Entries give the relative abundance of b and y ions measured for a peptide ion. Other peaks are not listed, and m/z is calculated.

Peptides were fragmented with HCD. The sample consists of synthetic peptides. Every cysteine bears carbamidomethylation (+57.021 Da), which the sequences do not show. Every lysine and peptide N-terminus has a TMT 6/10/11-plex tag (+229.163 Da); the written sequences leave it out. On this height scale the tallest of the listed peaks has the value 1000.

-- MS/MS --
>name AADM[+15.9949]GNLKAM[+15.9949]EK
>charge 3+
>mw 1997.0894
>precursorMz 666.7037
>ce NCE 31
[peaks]
(376.276,167) [y1]
(487.271,1000) [b3]
(638.360,167) [b8 2+]
(756.420,500) [y9 2+]

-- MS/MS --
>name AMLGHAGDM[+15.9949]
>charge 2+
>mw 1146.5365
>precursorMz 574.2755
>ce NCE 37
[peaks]
(166.053,130) [y1]
(281.080,60) [y2]
(301.207,90) [b1]
(338.102,30) [y3]
(370.210,400) [b5 2+]
(405.728,120) [b6 2+]
(409.139,40) [y4]
(432.248,180) [b2]
(434.239,110) [b7 2+]
(491.753,200) [b8 2+]
(545.332,190) [b3]
(546.198,10) [y5]
(602.353,1000) [b4]
(739.412,120) [b5]
(810.449,20) [b6]
(867.471,20) [b7]

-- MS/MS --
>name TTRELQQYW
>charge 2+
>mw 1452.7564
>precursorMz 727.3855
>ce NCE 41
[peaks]
(205.097,1000) [y1]
(331.218,476) [b1]
(359.208,667) [b4 2+]
(368.160,381) [y2]
(415.750,238) [b5 2+]
(432.266,333) [b2]
(479.780,1000) [b6 2+]
(543.809,905) [b7 2+]
(588.367,238) [b3]
(717.409,333) [b4]
(830.493,762) [b5]
(958.552,905) [b6]
(1086.610,428) [b7]
(1123.553,190) [y8]

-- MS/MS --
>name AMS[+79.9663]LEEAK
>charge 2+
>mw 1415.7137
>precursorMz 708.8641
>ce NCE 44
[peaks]
(301.207,1000) [b1]
(376.276,540) [y1]
(432.248,330) [b2]
(447.313,440) [y2]
(576.355,230) [y3]
(705.398,120) [y4]
(818.482,130) [y5]

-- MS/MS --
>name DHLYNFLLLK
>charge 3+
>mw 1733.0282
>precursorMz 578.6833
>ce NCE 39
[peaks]
(241.632,80) [b2 2+]
(298.174,210) [b3 2+]
(345.197,80) [b1]
(376.276,530) [y1]
(379.705,240) [b4 2+]
(436.727,1000) [b5 2+]
(482.256,570) [b2]
(489.360,650) [y2]
(510.261,320) [b6 2+]
(566.803,10) [b7 2+]
(595.340,350) [b3]
(602.444,530) [y3]
(715.528,150) [y4]
(758.403,100) [b4]
(862.596,30) [y5]
(872.446,110) [b5]
(976.639,20) [y6]
(1019.515,30) [b6]

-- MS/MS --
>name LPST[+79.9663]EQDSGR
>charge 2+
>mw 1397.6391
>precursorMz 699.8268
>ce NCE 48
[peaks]
(175.119,610) [y1]
(232.140,110) [y2]
(319.172,1000) [y3]
(343.254,630) [b1]
(434.199,80) [y4]
(440.307,40) [b2]
(527.339,40) [b3]
(562.258,110) [y5]
(691.301,70) [y6]